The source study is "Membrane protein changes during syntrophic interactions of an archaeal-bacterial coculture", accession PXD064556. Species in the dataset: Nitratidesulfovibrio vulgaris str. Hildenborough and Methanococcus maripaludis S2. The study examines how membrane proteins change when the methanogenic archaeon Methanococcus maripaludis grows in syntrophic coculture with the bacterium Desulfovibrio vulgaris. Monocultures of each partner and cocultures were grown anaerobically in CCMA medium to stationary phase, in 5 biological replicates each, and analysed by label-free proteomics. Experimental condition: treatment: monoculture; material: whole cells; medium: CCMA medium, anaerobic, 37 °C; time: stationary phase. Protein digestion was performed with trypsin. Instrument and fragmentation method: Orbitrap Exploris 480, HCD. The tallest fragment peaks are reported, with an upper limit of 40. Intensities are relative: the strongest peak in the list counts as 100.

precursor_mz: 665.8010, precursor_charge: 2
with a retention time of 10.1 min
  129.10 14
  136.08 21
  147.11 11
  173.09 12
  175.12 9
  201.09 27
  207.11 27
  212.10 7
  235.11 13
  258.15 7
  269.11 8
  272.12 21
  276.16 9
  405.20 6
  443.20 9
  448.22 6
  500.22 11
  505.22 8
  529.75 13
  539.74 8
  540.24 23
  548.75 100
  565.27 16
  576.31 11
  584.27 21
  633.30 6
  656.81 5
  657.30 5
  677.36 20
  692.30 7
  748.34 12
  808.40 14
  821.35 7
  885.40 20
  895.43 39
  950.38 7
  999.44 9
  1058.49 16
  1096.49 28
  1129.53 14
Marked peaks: {"147.11": "y1", "276.16": "y2", "405.20": "y3", "748.34": "y6", "885.40": "y7", "443.20": "y7^2", "999.44": "y8", "500.22": "y8^2", "1096.49": "y9", "548.75": "y9^2", "584.27": "y10^2", "235.11": "b2", "129.10": "y1-18", "258.15": "y2-18", "539.74": "y9-18^2", "540.24": "y9-17^2", "207.11": "a2", "212.10": "int. PN", "692.30": "int. PNHDLD", "136.08": "imm Y"}
Peptide: YAPNHDLDEEK
ID confidence: very high, 99%
Could also be: none
PTMs: none
Theoretical neutral mass: 1329.5837 Da
Precursor mass error: +2.8 ppm
Intensity explained: 58%
Backbone bonds with an ion: 8 of 10
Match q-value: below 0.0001
Precursor neutral mass: 1329.587 Da
Residues whose order the peaks leave open: D6-D8
Looks chimeric with: AEAYSMTGKTDR [z=2] - y1 175.12, b2 201.09, b3 272.12, y5 576.31, y6 677.36, y7 808.40, y8 895.43, y9 1058.49, y10 1129.53